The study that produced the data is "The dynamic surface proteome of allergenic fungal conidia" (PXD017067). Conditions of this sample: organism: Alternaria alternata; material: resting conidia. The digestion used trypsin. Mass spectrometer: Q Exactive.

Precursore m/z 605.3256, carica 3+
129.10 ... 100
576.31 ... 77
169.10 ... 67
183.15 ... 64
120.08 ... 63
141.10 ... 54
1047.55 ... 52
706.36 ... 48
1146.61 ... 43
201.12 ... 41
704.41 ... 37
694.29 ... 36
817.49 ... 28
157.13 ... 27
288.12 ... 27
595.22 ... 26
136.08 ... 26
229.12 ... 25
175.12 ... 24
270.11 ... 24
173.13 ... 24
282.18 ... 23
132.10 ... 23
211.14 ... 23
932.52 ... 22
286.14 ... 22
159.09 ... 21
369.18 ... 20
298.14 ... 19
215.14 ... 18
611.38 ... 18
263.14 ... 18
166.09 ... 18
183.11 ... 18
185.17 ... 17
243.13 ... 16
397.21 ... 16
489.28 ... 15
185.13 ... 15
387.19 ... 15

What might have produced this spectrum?
APIADTVVDDLKSTVNR (confidence 99%)

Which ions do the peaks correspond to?
175.12 is y1 +R, 489.28 is y4 +TVN, 576.31 is y5 +S, 704.41 is y6 +K, 817.49 is y7 +L, 932.52 is y8 +D, 1047.55 is y9 +D, 1146.61 is y10 +V, 169.10 is b2 +AP, 282.18 is b3 +I, 141.10 is a2, 270.11 is internal ADT-H2O, 288.12 is internal ADT, 387.19 is internal ADTV, 397.21 is internal PIAD

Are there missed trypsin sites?
1 (after K12).

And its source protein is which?
Adenylate kinase (ADK1, A0A177DFE8, Alternaria alternata), residues 2 to 18.